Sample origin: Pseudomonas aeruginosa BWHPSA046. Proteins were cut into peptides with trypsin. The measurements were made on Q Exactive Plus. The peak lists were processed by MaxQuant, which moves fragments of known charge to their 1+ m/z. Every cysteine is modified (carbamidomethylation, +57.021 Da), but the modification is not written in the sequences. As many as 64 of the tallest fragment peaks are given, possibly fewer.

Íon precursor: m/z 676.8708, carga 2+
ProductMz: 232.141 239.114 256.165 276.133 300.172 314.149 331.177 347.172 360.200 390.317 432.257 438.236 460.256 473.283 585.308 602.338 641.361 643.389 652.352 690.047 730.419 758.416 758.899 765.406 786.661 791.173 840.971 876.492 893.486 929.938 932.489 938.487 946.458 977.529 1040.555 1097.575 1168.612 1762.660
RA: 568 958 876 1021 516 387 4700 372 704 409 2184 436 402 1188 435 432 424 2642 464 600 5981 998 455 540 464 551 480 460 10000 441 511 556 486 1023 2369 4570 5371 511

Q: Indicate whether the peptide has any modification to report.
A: No modifications to list.

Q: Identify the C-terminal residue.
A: It is arginine (R).

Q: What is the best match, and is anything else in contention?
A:
#1 ALAGFYSGLLQGR (prob. 0.99)

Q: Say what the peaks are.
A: [(232.14, "y2"), (256.17, "b3"), (276.13, "AGF internal"), (360.20, "y3"), (438.24, "y8-H2O(2+)"), (460.26, "b5"), (473.28, "y4"), (643.39, "y6"), (730.42, "y7"), (893.49, "y8"), (1040.56, "y9"), (1097.58, "y10"), (1168.61, "y11")]

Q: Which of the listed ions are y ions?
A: y2, y3, y4, y6, y7, y8, y9, y10 and y11.

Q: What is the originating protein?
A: Serine hydrolase (DT376_13005, A0A367MBC4), residues 281 to 293 (shared; other genes: 6).

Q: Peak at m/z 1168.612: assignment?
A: The peak at m/z 1168.612 comes from y11, that is, the last 11 residues (AGFYSGLLQGR), charge 1+.